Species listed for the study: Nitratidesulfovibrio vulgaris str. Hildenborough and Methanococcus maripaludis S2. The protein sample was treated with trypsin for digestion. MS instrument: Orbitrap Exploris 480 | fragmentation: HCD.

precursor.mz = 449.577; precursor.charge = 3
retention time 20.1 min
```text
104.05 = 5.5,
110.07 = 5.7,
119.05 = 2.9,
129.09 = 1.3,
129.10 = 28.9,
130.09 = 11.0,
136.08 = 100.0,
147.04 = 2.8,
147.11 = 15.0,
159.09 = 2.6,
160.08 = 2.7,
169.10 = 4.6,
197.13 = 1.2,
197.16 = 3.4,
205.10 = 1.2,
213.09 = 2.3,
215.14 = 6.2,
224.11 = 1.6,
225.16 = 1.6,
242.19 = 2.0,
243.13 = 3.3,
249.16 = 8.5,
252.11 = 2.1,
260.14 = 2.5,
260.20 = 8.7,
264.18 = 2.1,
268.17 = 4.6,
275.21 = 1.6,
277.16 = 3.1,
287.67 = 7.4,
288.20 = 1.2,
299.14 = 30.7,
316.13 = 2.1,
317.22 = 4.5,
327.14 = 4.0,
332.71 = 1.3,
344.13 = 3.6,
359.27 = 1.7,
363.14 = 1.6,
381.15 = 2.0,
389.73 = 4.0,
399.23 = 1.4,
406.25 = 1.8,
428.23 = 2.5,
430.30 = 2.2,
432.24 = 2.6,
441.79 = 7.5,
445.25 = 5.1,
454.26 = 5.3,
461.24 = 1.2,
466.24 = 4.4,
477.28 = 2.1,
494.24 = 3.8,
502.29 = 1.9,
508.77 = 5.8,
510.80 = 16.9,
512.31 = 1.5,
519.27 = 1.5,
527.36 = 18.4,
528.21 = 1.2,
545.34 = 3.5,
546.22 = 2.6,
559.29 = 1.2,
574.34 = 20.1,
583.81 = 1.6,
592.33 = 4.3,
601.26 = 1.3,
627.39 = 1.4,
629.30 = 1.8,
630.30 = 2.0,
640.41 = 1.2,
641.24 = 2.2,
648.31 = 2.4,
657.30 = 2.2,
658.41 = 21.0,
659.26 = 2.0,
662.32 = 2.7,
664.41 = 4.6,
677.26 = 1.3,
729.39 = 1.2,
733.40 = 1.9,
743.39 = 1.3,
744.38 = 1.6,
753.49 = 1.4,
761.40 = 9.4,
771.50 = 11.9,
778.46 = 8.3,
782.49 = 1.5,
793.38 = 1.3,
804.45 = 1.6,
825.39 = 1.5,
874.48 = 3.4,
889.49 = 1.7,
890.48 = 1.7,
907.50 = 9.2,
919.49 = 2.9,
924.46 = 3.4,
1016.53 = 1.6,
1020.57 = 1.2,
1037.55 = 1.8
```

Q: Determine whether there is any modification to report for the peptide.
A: No, nothing to report.

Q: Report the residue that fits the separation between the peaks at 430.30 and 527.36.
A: They sit 97.06 apart, and that matches proline (P) (residue mass 97.05).

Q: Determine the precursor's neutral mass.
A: 1345.709 Da, calculated as (m/z − 1.00728) × 3.

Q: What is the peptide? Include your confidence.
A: {"YYLENHPAVLK": "confident"}

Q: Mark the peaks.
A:
imm H: 110.07
y1-H2O: 129.10
y1-NH3: 130.09
imm Y: 136.08
y1: 147.11
int PA: 169.10
int LE-CO: 215.14
int NH-CO: 224.11
y2-H2O: 242.19
int LE: 243.13
int YL-CO: 249.16
int NH: 252.11
y2: 260.20
y5^2: 264.18
int PAV: 268.17
int YL: 277.16
a2: 299.14
b2: 327.14
y6^2: 332.71
y3: 359.27
int ENH-H2O: 363.14
int ENH: 381.15
y7^2: 389.73
y4: 430.30
y8-H2O^2: 445.25
y8^2: 454.26
int LENH: 494.24
y9-NH3^2: 502.29
y9^2: 510.80
y5: 527.36
y10-NH3^2: 583.81
y10^2: 592.33
y6: 664.41
y7: 778.46
y8-H2O: 889.49
y8-NH3: 890.48
y8: 907.50
Likely co-fragmented peptide: MTTPDMVPAMKK, charge 3, m/z 450.56; its peaks: y2 275.21, y3 406.25, y4 477.28, b5 546.22, y5 574.34, b6 677.26, y7 804.45, y9 1016.53